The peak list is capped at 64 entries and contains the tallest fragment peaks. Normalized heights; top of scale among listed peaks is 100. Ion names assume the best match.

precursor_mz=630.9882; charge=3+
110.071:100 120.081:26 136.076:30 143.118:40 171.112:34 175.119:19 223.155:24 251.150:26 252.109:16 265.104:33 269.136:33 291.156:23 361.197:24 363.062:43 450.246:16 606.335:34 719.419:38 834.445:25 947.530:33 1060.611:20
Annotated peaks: Imm-H 110.071, Imm-F 120.081, Imm-Y 136.076, a2 143.118, b2 171.112, y1 175.119, HL-CO internal 223.155, HL internal 251.150, NH internal 252.109, y3-H2O 361.197, y4 450.246, y6 606.335, y7 719.419, y8 834.445, y9 947.530, y10 1060.611
Plausible peptides: {"VADYMNHLIDIGVAGFR": 0.99}
PTMs: none; Chemical formula: C85H131N23O24S; Calculated mass: 1889.9458 Da; Backbone bonds with an ion: 8 of 16; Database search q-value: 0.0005; Observed mass: 1889.943 Da

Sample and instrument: The sample was obtained from Rattus norvegicus. Experimental condition: method: nanoLC-MS/MS, data-dependent acquisition, label-free. Proteins were proteolysed with trypsin.